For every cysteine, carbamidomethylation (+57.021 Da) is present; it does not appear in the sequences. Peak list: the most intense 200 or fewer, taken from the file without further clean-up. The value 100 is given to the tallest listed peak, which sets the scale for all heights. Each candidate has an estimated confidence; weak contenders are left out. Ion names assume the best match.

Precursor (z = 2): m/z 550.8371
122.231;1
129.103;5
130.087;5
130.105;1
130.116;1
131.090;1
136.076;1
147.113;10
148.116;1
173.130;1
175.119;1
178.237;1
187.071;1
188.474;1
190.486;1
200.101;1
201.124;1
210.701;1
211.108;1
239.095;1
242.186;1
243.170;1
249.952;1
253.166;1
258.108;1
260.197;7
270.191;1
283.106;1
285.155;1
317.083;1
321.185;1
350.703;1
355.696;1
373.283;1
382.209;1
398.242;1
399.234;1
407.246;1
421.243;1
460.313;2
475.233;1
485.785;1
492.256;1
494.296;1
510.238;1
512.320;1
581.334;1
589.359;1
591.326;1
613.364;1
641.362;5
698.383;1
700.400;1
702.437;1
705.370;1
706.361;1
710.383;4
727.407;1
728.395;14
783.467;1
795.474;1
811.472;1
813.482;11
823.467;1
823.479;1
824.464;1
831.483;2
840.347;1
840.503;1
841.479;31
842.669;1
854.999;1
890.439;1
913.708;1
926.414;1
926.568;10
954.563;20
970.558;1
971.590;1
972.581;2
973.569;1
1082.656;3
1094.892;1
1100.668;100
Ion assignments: 1100.668 = p | 841.479 = b7 | 954.563 = b8 | 728.395 = b6 | 813.482 = a7 | 926.568 = a8 | 147.113 = y1 | 260.197 = y2 | 129.103 = y1-H2O | 130.087 = y1-NH3 | 641.362 = b5 | 710.383 = b6-H2O | 460.313 = y4 | 831.483 = y7 | 253.166 = b2-NH3 | 700.400 = a6 | 242.186 = y2-H2O | 823.467 = b7-H2O | 355.696 = b6-H2O^2 | 970.558 = y8-NH3 | 702.437 = y6 | 270.191 = b2 | 399.234 = b3 | 613.364 = a5 | 421.243 = b7^2 | 373.283 = y3 | 148.116 = y1 isotope | 494.296 = y8^2 | 201.124 = int(SL) | 512.320 = b4 | 130.105 = y1-H2O isotope | 589.359 = y5 | 382.209 = b3-NH3 | 485.785 = y8-NH3^2 | 321.185 = b5^2 | 173.130 = int(SL-CO) | 131.090 = y1-NH3 isotope | 243.170 = y2-NH3
Best hit: IRELESLLK
P(correct): 99%
PTMs: none
Chemical formula: C49H89N13O15
Error: -0.4 ppm
Share of listed intensity explained: 93%
Cleavages seen: 8 of 8
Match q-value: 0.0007
Protein match: cGMP-dependent protein kinase (LOC113492093, A0A7E5VA99)

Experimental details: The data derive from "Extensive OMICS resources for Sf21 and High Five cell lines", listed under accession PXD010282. Organisms in this study: Spodoptera frugiperda and Trichoplusia ni. The sample: strain: High Five; material: cells; extract: tryptic peptides, high pH reversed-phase prefractionated; method: MaxQuant Andromeda peak list, HCD FTMS. enzyme=trypsin. Fragment m/z values are singly charged equivalents where a charge could be assigned, and as recorded otherwise.